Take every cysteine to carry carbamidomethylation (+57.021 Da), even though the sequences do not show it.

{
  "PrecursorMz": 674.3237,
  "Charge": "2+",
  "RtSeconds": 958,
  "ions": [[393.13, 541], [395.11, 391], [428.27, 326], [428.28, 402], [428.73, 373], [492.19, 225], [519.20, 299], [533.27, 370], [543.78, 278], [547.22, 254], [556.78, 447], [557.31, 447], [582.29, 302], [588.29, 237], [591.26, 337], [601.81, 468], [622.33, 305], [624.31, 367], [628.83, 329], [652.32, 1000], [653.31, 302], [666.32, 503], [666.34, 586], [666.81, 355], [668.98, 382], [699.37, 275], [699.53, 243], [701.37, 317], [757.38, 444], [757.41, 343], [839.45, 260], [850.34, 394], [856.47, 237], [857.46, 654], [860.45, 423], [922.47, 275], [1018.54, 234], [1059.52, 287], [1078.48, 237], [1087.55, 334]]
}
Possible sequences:
1. TCMVVAEERPR	0.99
Modified residues: only the fixed ones; Monoisotopic mass: 1346.6435 Da; Mass error: -7.9 ppm; Matched intensity: 20%; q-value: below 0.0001; From protein: Disco-interacting protein 2 homolog A (DIP2A, Q14689); Position in protein: 1277-1287; Precursor neutral mass: 1346.633 Da; Order not shown by the fragments: T1-C2, A6-E7, R9-R11
Peak assignments: 428.27 y3 | 557.31 y4 | 757.38 y6 | 428.73 y7^2 | 543.78 y9^2 | 393.13 b3 | 492.19 b4 | 591.26 b5

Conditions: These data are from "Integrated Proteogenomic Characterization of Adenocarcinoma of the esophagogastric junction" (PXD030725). The sample comes from Homo sapiens. Conditions of this sample: material: esophagogastric junction tissue. Enzyme: trypsin. MS/MS acquired on autoflex.